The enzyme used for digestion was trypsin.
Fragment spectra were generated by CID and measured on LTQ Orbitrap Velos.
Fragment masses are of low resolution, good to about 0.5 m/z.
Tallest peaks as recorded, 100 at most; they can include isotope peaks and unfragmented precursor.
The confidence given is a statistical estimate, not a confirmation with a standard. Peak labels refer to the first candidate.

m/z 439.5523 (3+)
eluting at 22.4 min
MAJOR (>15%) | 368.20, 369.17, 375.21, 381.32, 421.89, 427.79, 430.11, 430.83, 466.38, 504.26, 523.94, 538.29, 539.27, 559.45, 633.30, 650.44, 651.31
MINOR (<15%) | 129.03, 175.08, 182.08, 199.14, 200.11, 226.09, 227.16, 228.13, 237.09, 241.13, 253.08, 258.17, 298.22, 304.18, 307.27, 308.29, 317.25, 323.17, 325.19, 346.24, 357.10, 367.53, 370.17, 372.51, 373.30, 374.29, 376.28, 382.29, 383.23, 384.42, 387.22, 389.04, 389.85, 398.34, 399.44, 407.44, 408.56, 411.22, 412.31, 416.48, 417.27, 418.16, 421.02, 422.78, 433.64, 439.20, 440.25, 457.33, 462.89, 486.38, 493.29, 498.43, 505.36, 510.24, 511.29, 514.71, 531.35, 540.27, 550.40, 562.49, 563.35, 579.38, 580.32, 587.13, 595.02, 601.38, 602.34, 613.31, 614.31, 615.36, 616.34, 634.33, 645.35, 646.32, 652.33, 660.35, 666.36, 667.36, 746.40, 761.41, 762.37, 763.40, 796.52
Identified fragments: y1+ (175.08), y2+ (304.18), b4-H2O+ (368.20), y10+++ (373.30), y3+ (375.21), y3+ 13C (376.28), y6++ (381.32), b8-H2O++ (398.34), y7-H2O++ (421.89), y7++ (430.83), y8++ (466.38), y4-H2O+ (486.38), y4+ (504.26), y4+ 13C (505.36), y9++ (523.94), b6-H2O+ (538.29), b6-H2O+ 13C (539.27), y10++ (559.45), y5+ (633.30), y5+ 13C (634.33), b7-H2O+ (666.36), b7-H2O+ 13C (667.36), y6+ (761.41), y6+ 13C (762.37)
Peptide call: QAADAVKEEAER
How sure: near certain
Alternatives: none in contention
Mass error: -1.3 ppm; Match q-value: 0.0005; Residues the ladder does not order: Q1-A2